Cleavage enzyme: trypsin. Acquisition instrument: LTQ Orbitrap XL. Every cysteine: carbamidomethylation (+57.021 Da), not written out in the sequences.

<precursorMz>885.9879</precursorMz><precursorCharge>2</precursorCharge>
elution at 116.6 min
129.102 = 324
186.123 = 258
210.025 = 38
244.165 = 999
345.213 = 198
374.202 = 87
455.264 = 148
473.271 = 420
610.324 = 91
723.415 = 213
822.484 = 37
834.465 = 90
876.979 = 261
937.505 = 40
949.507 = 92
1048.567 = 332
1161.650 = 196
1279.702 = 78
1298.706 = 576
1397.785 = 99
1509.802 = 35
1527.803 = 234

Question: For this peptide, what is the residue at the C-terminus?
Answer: The residue is lysine (K).

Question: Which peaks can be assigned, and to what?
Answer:
244.17 y(2)
1298.71 y(12)
473.27 b(5)
1048.57 y(10)
129.10 y(1)-18
876.98 prec-18^2
186.12 int(GK)
1527.80 b(15)
723.42 b(7)
345.21 y(3)
1161.65 y(11)
455.26 b(5)-18
1397.79 y(13)
949.51 y(9)
610.32 b(6)
834.47 y(8)
374.20 b(4)
1279.70 b(13)
937.51 b(9)
822.48 b(8)
1509.80 b(15)-18

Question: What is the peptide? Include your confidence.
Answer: STGKVHLVDSVGVFTPK
Confidence: near certain

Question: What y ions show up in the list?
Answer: y2, y3, y8, y9, y10, y11, y12 and y13.

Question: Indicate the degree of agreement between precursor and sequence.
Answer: The calculated m/z is 885.9911, so the error is -3.6 ppm.

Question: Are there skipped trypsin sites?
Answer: The missed-cleavage count is 1, with no cut after K4.